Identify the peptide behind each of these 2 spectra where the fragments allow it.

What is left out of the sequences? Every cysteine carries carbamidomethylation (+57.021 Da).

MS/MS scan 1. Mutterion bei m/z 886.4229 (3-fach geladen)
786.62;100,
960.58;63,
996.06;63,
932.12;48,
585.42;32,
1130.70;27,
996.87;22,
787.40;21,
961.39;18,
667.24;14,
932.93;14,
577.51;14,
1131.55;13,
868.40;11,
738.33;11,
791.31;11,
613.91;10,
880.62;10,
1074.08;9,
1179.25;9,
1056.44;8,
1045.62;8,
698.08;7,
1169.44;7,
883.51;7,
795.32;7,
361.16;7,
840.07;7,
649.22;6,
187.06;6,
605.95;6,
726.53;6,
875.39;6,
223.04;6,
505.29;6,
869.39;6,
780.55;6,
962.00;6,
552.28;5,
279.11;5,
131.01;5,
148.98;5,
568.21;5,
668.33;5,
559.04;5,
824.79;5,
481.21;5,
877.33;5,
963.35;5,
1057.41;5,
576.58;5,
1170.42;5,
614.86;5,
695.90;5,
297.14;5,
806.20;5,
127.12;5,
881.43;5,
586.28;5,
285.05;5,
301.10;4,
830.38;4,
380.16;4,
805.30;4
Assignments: [(187.06, "b2"), (301.10, "b4"), (361.16, "y3"), (380.16, "b5-H2O"), (568.21, "b7"), (585.42, "y11^2+"), (613.91, "y12^2+"), (667.24, "b8"), (668.33, "b8 13C"), (726.53, "y15^2+"), (738.33, "b9"), (786.62, "y26^3+"), (795.32, "b10"), (868.40, "y8-H2O"), (880.62, "parent-H2O^3+"), (883.51, "y19^2+"), (932.12, "y20^2+"), (960.58, "y21^2+"), (996.06, "y22^2+"), (1045.62, "y23^2+"), (1056.44, "y10"), (1057.41, "y10 13C"), (1074.08, "y24^2+"), (1130.70, "y25^2+"), (1169.44, "y11"), (1170.42, "y11 13C"), (1179.25, "y26^2+")]
Call: GEGGPP[+15.9949]GVAGPP[+15.9949]GGSGPAGP[+15.9949]P[+15.9949]GP[+15.9949]QGVKGER (prob. 0.55) / GEGGPP[+15.9949]GVAGPP[+15.9949]GGSGP[+15.9949]AGPP[+15.9949]GP[+15.9949]QGVKGER (prob. 0.10) / another sequence or form (prob. 0.35)

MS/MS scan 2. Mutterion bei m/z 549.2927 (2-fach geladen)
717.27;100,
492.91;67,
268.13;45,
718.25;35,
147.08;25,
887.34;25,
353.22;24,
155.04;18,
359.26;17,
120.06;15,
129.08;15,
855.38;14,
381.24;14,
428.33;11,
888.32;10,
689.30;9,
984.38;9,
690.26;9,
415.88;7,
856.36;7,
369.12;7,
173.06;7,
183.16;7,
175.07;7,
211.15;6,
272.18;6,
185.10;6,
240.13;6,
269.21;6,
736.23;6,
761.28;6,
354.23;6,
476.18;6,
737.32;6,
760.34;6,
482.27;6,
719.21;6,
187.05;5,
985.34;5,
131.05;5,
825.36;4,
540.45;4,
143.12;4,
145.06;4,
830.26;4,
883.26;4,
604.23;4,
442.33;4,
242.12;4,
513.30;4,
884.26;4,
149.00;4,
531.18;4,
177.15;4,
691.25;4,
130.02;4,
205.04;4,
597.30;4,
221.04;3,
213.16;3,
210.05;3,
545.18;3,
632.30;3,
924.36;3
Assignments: [(175.07, "y1"), (183.16, "a2"), (211.15, "b2"), (240.13, "a3"), (268.13, "b3"), (353.22, "a4"), (359.26, "y7^2+"), (381.24, "b4"), (476.18, "y4"), (492.91, "y10^2+"), (717.27, "y7"), (718.25, "y7 13C"), (887.34, "y9"), (888.32, "y9 13C"), (984.38, "y10"), (985.34, "y10 13C")]
Call: IPGLP[+15.9949]GAP[+15.9949]GMR (prob. 0.65) / IPGLP[+15.9949]GAPGM[+15.9949]R (prob. 0.10) / another sequence or form (prob. 0.25)

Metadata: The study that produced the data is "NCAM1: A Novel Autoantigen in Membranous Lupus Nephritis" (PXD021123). This one is from Homo sapiens. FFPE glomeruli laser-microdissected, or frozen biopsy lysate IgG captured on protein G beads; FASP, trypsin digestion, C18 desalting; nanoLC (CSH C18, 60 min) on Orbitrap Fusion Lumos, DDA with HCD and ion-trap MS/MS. Sample conditions: material: frozen kidney biopsy tissue; extract: IgG co-immunoprecipitation (protein G beads). The sample was digested using trypsin. Acquisition was done on Orbitrap Fusion Lumos. Fragment tolerance: 0.5 m/z.